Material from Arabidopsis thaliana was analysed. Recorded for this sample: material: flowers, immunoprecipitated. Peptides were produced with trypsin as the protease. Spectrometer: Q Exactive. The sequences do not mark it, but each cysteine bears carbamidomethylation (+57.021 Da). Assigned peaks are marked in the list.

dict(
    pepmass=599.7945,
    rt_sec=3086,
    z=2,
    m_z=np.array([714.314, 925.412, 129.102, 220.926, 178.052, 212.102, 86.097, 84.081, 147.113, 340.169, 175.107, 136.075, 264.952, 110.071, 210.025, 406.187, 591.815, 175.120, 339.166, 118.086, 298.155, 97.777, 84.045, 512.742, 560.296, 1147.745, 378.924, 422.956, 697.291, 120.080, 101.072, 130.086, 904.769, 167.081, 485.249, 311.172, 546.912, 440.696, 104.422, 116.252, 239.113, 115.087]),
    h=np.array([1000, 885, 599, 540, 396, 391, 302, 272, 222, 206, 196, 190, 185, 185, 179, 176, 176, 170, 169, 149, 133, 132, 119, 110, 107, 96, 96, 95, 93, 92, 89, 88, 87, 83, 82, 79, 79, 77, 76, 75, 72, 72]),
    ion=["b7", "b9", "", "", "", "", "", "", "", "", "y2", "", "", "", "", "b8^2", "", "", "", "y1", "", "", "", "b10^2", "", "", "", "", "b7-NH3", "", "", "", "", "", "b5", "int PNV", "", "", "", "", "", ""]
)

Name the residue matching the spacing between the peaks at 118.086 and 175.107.
It works out to 57.021, which fits glycine (G) (residue mass 57.021).

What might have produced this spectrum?
RVGGDNDPNVGV
Estimated confidence: 0.99

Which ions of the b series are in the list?
b5, b7, b8, b9 and b10.

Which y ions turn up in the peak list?
y1 and y2.